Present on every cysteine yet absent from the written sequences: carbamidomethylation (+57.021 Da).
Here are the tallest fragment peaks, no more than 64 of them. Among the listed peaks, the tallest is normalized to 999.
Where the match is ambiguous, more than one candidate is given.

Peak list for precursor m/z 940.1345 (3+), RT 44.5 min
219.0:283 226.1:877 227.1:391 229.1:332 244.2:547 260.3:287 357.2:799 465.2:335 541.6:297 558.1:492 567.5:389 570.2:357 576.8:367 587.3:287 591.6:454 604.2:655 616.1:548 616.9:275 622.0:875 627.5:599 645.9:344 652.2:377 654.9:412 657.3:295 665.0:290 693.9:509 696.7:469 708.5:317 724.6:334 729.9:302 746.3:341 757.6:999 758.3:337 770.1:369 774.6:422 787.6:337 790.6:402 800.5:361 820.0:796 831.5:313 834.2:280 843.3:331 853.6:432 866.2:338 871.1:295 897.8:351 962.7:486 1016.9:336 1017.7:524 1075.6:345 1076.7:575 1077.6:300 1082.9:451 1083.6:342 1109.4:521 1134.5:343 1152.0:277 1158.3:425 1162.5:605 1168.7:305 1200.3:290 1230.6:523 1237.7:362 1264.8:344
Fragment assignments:
y2 260.3
y9 1083.6
y18++ 1016.9
b2 244.2
b3 357.2
b6 657.3
b8 843.3
b12++ 622.0
b20++ 1109.4
Top hit: (+43.01)-SLLSNVEGDNAVPMQHNNRPTQP(+15.99)LK [15%] or (+43.01)-SLLSNVEGDNAVPMQHNNRP(+15.99)TQPLK [10%] or (+43.01)-SLLSNVEGDNAVPM(+15.99)QHNNRPTQPLK [10%]
Localization is not certain.

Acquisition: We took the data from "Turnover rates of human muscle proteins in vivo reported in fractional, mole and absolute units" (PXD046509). Derived from Homo sapiens. Recorded for this sample: material: vastus lateralis muscle; clinical group: healthy, physically active; treatment: daily deuterium oxide (D2O) intake; time: day 8 of D2O intake. Proteolysis was carried out with trypsin. Mass spectrometer Q Exactive HF, fragmentation HCD. Fragment m/z values are accurate only to about 0.5.